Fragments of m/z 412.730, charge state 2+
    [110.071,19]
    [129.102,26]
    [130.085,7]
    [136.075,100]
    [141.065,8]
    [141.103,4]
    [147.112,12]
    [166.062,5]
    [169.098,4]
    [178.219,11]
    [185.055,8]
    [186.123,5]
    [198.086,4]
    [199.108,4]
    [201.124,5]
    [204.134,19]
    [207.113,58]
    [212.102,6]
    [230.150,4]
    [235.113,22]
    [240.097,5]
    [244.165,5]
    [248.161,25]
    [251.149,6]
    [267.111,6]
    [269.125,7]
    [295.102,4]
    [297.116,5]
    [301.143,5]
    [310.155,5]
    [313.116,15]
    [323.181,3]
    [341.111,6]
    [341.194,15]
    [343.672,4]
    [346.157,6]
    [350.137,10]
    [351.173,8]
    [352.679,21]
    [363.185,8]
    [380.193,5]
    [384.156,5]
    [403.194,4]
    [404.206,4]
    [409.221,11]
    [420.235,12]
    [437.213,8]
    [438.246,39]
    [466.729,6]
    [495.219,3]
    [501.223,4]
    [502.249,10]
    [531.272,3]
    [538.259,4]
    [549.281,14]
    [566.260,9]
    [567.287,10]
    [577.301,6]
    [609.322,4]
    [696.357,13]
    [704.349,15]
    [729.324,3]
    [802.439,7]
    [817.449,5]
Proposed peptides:
1. KSFVDTK 90%
Modified residues: none
Molecular formula: C37H61N9O12
Theoretical neutral mass: 823.4440 Da
Intensity explained: 16%
Bonds covered: 5 of 6
From protein: Uncharacterized protein (I4F81_007518, A0ACC3C4B0)
Order not shown by the fragments: F3-V4
What each peak is: y1-H2O at 129.102; y1-NH3 at 130.085; y1 at 147.112; b2-NH3 at 199.108; y2-H2O at 230.150; y2 at 248.161; y3-NH3 at 346.157; y3 at 363.185; b5 at 577.301; y5 at 609.322; y6 at 696.357

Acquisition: The sample analysed here came from Pyropia haitanensis. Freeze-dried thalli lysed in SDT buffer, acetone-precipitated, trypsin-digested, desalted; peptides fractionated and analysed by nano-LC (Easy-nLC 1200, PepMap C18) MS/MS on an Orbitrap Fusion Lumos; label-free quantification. The protease here was trypsin. The spectra come from Orbitrap Fusion Lumos, and fragmentation was by HCD.